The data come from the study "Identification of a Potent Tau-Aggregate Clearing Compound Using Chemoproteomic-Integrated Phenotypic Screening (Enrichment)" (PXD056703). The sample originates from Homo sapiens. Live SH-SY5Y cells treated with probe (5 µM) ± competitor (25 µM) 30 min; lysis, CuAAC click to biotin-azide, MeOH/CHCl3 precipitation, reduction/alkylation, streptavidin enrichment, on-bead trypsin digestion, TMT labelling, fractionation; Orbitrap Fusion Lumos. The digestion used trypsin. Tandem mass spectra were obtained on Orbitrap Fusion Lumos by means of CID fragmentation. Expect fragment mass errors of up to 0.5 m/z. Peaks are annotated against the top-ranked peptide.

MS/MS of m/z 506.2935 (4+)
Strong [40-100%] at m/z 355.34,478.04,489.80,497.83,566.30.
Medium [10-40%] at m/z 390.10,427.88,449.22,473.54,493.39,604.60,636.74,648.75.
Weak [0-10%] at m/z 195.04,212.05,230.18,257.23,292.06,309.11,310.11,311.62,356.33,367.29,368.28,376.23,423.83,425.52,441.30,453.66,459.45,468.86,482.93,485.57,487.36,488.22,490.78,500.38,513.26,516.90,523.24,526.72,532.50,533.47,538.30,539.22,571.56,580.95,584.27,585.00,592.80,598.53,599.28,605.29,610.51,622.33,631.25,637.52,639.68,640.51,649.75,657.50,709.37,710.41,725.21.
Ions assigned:
376.23	y1
513.26	y2
709.37	y4
355.34	y4++
390.10	y6+++
489.80	y8+++
566.30	y10+++
604.60	y11+++
636.74	y12+++
212.05	b2
648.75	b9-NH3++ or b9-H2O++
710.41	y4 iso1
Candidate peptides:
1. NPDTQWITK[TMT6plex]PVHK[TMT6plex] (confidence 0.99)
Modified residues: a TMT 6/10/11-plex tag on K9 and a TMT 6/10/11-plex tag on K13; Precursor mass error: -0.7 ppm; Intensity explained: 35%; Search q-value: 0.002; From protein: Large ribosomal subunit protein eL15 (RPL15, P61313); Residues: 145-157; Organism: Homo sapiens; Order not fixed by the main ion series: T4-Q5, W6-I7, T8-K9, P10-V11